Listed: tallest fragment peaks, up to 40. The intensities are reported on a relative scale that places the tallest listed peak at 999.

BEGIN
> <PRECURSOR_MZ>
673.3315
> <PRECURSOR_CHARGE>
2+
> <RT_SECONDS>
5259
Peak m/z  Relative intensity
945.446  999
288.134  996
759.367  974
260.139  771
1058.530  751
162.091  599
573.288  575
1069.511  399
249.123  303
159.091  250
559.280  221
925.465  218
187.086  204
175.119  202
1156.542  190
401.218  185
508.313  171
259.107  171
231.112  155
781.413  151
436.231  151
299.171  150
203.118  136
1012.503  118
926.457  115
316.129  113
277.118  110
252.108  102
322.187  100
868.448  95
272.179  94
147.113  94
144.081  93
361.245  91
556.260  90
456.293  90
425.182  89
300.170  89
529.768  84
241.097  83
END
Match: TWLWWHNFR
ID confidence: confident, 99%
Elemental formula: C68H84N18O12
Calculated monoisotopic mass: 1344.6516 Da
Mass error: -2.3 ppm
Explained intensity: 60%
Observed mass: 1344.648 Da
What each peak is: imm(W) (159.091) | y1 (175.119) | int. HN (252.108) | a2 (260.139) | b2 (288.134) | int. WL (300.170) | y2 (322.187) | b3 (401.218) | y3 (436.231) | y7++ (529.768) | y4-NH3 (556.260) | y4 (573.288) | y5 (759.367) | y6 (945.446) | y7 (1058.530)

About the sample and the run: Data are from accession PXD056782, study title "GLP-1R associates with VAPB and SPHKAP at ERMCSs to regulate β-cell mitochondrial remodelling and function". The sample analysed here came from Rattus norvegicus. Proteolysis was carried out with trypsin. Instrument used: Q Exactive. Fragmentation used: HCD.